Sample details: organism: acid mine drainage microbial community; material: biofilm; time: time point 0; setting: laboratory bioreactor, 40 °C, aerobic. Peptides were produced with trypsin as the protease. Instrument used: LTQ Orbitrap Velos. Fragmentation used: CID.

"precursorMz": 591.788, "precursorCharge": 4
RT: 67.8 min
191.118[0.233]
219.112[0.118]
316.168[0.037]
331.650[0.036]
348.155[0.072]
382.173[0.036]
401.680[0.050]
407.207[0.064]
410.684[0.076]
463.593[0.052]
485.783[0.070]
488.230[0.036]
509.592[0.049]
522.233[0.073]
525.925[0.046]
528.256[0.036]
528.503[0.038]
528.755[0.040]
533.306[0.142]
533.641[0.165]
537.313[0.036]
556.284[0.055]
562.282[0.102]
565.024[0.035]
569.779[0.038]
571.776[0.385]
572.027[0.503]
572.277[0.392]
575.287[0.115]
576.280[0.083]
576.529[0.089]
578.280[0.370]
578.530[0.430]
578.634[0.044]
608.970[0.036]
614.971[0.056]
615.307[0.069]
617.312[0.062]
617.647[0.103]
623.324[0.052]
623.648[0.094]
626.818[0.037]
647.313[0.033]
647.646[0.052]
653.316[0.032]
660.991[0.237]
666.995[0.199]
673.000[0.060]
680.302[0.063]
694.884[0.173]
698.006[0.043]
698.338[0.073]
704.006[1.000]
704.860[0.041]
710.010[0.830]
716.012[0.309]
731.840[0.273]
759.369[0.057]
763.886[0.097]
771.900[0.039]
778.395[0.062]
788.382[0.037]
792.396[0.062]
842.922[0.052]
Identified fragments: 407.21 = y3, 522.23 = y4, 680.30 = y6, 673.00 = y19³⁺, 716.01 = y20³⁺, 219.11 = b2, 348.16 = b3, 763.89 = b14²⁺, 509.59 = b14³⁺, 792.40 = b15²⁺, 842.92 = b16²⁺, 562.28 = b16³⁺, 614.97 = b18³⁺, 653.32 = b19³⁺, 331.65 = y6-H2O²⁺, 382.17 = y7-H2O²⁺, 410.68 = y8-H2O²⁺, 698.34 = b13-H2O²⁺, 191.12 = a2, 615.31 = b18³⁺ isotope
Proposed peptide: AFEMSDHPVKITGIGTGTDTMR 0.90
Molecular formula: C100H162N28O34S2
Theoretical neutral mass: 2363.1250 Da
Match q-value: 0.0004